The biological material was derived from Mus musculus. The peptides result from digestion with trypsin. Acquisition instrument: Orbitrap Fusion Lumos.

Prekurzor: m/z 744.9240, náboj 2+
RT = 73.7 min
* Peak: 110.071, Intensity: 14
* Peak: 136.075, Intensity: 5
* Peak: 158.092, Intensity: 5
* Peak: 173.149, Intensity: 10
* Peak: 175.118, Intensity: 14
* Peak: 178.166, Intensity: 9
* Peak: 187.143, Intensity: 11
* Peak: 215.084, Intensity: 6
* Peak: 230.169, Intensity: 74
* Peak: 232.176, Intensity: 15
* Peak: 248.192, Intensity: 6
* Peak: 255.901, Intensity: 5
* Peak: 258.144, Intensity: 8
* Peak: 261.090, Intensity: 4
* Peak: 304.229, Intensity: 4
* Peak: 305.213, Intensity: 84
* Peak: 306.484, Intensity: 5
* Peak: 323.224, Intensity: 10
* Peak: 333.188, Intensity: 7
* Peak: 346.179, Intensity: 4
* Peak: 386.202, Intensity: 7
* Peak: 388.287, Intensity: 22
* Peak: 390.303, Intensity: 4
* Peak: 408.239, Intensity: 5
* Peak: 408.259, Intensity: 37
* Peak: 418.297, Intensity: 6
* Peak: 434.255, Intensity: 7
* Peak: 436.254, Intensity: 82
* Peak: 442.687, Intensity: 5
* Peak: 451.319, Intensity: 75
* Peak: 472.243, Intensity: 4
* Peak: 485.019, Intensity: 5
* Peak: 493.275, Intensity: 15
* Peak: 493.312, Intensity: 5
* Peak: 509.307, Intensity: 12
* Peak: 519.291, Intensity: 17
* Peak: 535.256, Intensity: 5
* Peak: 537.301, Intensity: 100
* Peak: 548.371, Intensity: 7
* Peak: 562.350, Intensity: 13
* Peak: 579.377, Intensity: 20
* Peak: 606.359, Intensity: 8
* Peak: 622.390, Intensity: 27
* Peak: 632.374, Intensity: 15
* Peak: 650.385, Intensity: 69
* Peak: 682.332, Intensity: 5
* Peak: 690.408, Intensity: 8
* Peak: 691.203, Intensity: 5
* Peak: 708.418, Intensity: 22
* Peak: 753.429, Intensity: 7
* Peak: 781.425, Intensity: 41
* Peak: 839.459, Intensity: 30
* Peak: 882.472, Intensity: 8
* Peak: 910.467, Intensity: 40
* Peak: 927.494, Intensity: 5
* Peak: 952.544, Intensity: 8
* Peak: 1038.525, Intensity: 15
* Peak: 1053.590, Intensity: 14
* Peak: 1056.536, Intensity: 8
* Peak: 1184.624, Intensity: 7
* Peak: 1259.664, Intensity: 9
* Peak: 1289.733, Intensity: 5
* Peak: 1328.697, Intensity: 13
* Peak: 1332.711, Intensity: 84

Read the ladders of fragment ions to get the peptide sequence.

A neutral mass of 1487.833 Da follows from the precursor at m/z 744.9240 with charge 2+.

Starting from water plus a proton (19.018), the y series reads from the C-terminus:
y1 451.319: +432.301 = K(+304.21)
y2 579.377: +128.058 = Q
y3 708.418: +129.041 = E
y4 839.459: +131.041 = M
y5 952.544: +113.085 = L/I
y6 1053.590: +101.046 = T
MH+ exceeds the last y ion by 435.25, corresponding to M with the terminal +304.21

b-ion ladder, read starting at the N-terminus, from a single proton (1.007):
b1 436.254: +435.247 = M with the terminal +304.21
b2 537.301: +101.047 = T
b3 650.385: +113.084 = L/I
b4 781.425: +131.040 = M
b5 910.467: +129.042 = E
b6 1038.525: +128.058 = Q
The last b ion falls 432.31 short of MH+ minus water, which corresponds to K(+304.21)

The matching peptide is [TMTpro]-MTIMEQK[TMTpro]; 1487.834 Da is its calculated mass. Telling L from I takes more than these masses.

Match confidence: 0.99
Labelled peaks: 261.09 [ME internal], 305.21 [intact tag], 346.18 [TIM internal], 408.26 [a1], 436.25 [b1], 451.32 [y1], 509.31 [a2], 519.29 [b2-H2O], 537.30 [b2], 562.35 [y2-NH3], 579.38 [y2], 622.39 [a3], 632.37 [b3-H2O], 650.39 [b3], 690.41 [y3-H2O], 708.42 [y3], 753.43 [a4], 781.43 [b4], 839.46 [y4], 882.47 [a5], 910.47 [b5], 952.54 [y5], 1038.53 [b6], 1053.59 [y6]